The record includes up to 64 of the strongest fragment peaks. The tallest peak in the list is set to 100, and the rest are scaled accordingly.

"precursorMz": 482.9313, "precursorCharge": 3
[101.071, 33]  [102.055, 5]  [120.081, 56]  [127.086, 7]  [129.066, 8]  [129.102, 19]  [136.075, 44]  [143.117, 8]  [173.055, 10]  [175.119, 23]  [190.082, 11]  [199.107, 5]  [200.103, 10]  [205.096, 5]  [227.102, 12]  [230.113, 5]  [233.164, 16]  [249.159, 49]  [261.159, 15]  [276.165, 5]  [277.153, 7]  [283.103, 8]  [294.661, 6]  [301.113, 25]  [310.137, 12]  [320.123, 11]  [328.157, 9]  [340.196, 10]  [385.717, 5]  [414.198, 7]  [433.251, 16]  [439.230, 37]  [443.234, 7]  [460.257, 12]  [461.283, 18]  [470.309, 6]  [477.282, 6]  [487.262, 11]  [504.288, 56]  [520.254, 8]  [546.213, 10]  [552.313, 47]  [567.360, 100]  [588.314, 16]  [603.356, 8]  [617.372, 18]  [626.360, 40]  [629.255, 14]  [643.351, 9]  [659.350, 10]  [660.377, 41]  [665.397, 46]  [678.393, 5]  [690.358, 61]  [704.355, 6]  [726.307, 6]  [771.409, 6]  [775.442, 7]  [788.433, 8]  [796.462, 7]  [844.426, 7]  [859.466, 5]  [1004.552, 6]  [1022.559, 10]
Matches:
- IFAQQAQGVASK(carb)R | fairly high
Formula: C62H103N21O19; Precursor neutral mass: 1445.772 Da
Ions assigned: 120.08 [F immonium] | 504.29 [y4] | 660.38 [y6] | 101.07 [Q immonium] | 175.12 [y1] | 433.25 [y3] | 233.16 [a2] | 588.31 [b5] | 261.16 [b2] | 460.26 [b4] | 487.26 [y4-NH3] | 659.35 [b6] | 643.35 [y6-NH3] | 603.36 [y5] | 788.43 [y7] | 844.43 [b8] | 771.41 [y7-NH3] | 859.47 [y8] | 385.72 [y7-H2O²⁺]

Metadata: Organism: Pseudomonas aeruginosa BWHPSA046. Protein cleavage by trypsin. The experiment used Q Exactive Plus as its mass spectrometer. Fragment peaks have been charge-reduced to 1+ wherever their charge could be determined.